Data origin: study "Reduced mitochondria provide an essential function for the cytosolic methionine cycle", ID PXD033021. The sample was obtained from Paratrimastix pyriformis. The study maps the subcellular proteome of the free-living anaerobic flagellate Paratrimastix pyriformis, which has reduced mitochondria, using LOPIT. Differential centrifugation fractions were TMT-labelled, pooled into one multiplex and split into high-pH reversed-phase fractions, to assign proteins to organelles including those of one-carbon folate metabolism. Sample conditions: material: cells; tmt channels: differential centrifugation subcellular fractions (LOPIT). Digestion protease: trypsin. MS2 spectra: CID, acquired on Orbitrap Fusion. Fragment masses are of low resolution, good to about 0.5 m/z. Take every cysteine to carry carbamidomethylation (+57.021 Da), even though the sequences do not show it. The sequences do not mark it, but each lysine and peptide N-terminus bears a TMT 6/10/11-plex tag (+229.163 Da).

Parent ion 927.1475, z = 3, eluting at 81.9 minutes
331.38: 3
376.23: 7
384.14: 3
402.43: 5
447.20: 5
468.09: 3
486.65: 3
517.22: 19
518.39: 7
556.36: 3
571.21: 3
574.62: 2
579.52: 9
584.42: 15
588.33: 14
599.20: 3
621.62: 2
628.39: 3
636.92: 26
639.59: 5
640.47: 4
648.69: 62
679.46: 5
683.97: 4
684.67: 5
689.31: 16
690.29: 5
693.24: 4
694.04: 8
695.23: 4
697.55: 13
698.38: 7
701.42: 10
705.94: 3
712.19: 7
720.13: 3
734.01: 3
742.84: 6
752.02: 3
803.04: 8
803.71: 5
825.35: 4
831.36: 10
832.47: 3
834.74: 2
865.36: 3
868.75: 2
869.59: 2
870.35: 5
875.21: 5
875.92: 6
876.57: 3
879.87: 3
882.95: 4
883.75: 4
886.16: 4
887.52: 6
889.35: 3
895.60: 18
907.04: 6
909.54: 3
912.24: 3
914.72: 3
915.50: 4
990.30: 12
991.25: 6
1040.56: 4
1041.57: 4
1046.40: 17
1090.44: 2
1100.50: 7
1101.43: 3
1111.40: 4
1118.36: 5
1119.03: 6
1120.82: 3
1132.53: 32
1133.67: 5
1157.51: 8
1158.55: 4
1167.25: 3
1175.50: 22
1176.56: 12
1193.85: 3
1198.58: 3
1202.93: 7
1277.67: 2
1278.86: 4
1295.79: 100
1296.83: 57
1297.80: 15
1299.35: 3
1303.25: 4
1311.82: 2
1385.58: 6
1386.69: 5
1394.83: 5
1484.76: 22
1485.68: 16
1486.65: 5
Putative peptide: TAN[+0.9840]GDGEDQGPLVPSANTQLHAK, confident
Mods: deamidation on N3
Chemical formula: C112[13C]8H193N31[15N]2O42
Calculated monoisotopic mass: 2778.4190 Da
Explained intensity: 68%
Backbone bonds with an ion: 13 of 22
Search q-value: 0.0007
Protein's organism: Paratrimastix pyriformis
Measured neutral mass: 2778.421 Da
Marked peaks: 331.38 is b1; 376.23 is y1; 517.22 is b3; 518.39 is b3 13C; 584.42 is y3; 588.33 is b10++; 636.92 is b11++; 648.69 is y10++; 679.46 is y4-H2O; 689.31 is b5; 690.29 is b5 13C; 697.55 is y4; 698.38 is y4 13C; 742.84 is b13++; 803.04 is y13++; 831.36 is y14++; 895.60 is y15++; 909.54 is y6-NH3; 990.30 is b8; 991.25 is b8 13C; 1040.56 is y7; 1046.40 is y18++; 1100.50 is b9-H2O; 1132.53 is y20++; 1157.51 is b10-H2O; 1158.55 is b10-H2O 13C; 1175.50 is b10; 1176.56 is b10 13C; 1295.79 is y10; 1296.83 is y10 13C; 1385.58 is b12; 1386.69 is b12 13C; 1394.83 is y11; 1484.76 is b13; 1485.68 is b13 13C